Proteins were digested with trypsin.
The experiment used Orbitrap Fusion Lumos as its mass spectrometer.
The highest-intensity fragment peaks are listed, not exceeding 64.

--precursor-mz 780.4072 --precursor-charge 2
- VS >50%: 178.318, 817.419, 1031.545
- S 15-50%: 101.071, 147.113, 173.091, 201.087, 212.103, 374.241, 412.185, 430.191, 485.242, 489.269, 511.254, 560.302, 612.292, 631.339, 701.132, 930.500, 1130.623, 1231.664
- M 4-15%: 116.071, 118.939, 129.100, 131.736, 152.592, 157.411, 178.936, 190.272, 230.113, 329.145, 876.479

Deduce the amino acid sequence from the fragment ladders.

The precursor at m/z 780.4072, charge 2+, has a neutral mass of 1558.800 Da.

The y-ion series, read from the C-terminus, with a start of 19.018 (water plus a proton):
y1 147.113: +128.095 = K
y 374.241: +227.128 = possibly A + R, or L/I + N, or Q + V (order not shown)
y 489.269: +115.028 = D
y 560.302: +71.033 = A
y 631.339: +71.037 = A
y 817.419: +186.080 = W
y 930.500: +113.081 = L/I
y 1031.545: +101.045 = T
y 1130.623: +99.078 = V
y 1231.664: +101.041 = T
Step from the final y ion to the whole peptide (MH+): 328.14 = an unassigned stretch

b ladder (N-terminus first), start = proton (1.007):
b2 201.087: +200.080 = possibly A + E (order not shown)
b3 329.145: +128.058 = Q
b4 430.191: +101.046 = T

Putting the steps together: [gap 200.080]QTVTLWAAD[gap 227.128]K. This is not a full sequence. L is written for L/I.

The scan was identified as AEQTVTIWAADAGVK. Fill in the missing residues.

200.080: AE, 200.080 by calculation
227.128: AGV, 227.127 by calculation
Whole peptide: calculated 1558.799 Da, measured 1558.800.

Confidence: 99%
Peak annotations:
- 147.113: y1
- 374.241: y4
- 489.269: y5
- 560.302: y6
- 631.339: y7
- 817.419: y8
- 930.500: y9
- 1031.545: y10
- 1130.623: y11
- 1231.664: y12
- 201.087: b2
- 329.145: b3
- 430.191: b4
- 412.185: b4-18
- 511.254: b5-18
- 612.292: b6-18
- 173.091: a2
- 212.103: int(QT-18)
- 230.113: int(QT)
- 101.071: imm(Q)